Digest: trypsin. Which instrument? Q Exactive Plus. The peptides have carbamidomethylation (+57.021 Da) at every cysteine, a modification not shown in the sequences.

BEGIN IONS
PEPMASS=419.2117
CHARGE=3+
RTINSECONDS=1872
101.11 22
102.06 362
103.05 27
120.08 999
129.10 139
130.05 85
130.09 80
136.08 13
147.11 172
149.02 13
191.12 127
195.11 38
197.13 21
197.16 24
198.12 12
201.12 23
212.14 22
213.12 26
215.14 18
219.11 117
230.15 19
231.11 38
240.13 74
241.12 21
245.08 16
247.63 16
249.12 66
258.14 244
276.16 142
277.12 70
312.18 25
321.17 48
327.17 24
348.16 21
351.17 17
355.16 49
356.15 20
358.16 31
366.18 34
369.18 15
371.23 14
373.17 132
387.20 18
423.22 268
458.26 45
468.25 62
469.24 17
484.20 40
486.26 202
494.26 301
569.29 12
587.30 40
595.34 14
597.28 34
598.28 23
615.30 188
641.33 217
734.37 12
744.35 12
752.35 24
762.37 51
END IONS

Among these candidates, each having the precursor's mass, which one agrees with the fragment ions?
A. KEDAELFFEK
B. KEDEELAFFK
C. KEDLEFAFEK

Choose C, KEDLEFAFEK.

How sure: 99%
Peak assignments: 101.11 -> a1 | 102.06 -> imm E | 120.08 -> imm F | 129.10 -> y1-H2O | 130.09 -> y1-NH3 | 147.11 -> y1 | 191.12 -> int(FA-CO) | 219.11 -> int(FA) | 230.15 -> a2 | 240.13 -> b2-H2O | 241.12 -> b2-NH3 | 245.08 -> int(ED) | 247.63 -> y4^2 | 249.12 -> int(EF-CO) | 258.14 -> b2 | 276.16 -> y2 | 277.12 -> int(EF) | 321.17 -> y5^2 | 348.16 -> int(EFA) | 355.16 -> b3-H2O | 356.15 -> b3-NH3 | 358.16 -> int(EDL) | 366.18 -> int(FAF) | 373.17 -> b3 | 423.22 -> y3 | 458.26 -> a4 | 468.25 -> b4-H2O | 486.26 -> b4 | 494.26 -> y4 | 587.30 -> a5 | 597.28 -> b5-H2O | 615.30 -> b5 | 641.33 -> y5 | 734.37 -> a6 | 744.35 -> b6-H2O | 752.35 -> y6-H2O | 762.37 -> b6